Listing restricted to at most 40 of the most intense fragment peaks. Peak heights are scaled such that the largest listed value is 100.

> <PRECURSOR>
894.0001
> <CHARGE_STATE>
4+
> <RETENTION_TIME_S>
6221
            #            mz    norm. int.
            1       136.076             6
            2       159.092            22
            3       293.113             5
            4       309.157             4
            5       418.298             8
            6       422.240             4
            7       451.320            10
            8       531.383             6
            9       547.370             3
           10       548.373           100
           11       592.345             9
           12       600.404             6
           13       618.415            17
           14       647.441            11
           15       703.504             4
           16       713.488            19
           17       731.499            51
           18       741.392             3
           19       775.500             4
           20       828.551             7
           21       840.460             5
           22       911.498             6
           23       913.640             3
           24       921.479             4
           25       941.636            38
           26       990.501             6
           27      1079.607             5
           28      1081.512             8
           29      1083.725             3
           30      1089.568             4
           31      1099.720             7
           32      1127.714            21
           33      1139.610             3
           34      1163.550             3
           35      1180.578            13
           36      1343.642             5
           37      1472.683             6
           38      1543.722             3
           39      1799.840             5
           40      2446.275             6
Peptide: (tmtpro)-ILSIPIWPPNLGISQNC(cam)VYEAQQVPK(tmtpro), probability 0.90
Precursor error: -0.3 ppm; Cleavages seen: 11 of 25; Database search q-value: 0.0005; Order not fixed by the main ion series: P8-Q22
Ion assignments: 451.320 (y1); 548.373 (y2); 647.441 (y3); 775.500 (y4); 2446.275 (y19); 418.298 (b1); 531.383 (b2); 618.415 (b3); 731.499 (b4); 828.551 (b5); 941.636 (b6); 1127.714 (b7); 600.404 (b3-H2O); 713.488 (b4-H2O); 703.504 (a4); 913.640 (a6); 1099.720 (a7); 293.113 (int YE); 309.157 (int PPN); 422.240 (int PPNL); 592.345 (int PPNLGI); 136.076 (Imm-Y); 159.092 (Imm-W)

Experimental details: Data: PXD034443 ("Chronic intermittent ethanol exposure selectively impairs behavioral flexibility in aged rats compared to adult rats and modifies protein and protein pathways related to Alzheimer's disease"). Sampled organism(s): Rattus norvegicus. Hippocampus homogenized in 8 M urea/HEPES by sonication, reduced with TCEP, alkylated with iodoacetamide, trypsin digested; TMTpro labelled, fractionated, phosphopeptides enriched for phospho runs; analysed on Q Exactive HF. Experimental condition: material: hippocampus; time: aged (70 weeks old at start); tmt mix: ethanol gavage and water gavage rats; fraction: 2. Digestion enzyme: trypsin. For these measurements the instrument was Q Exactive HF.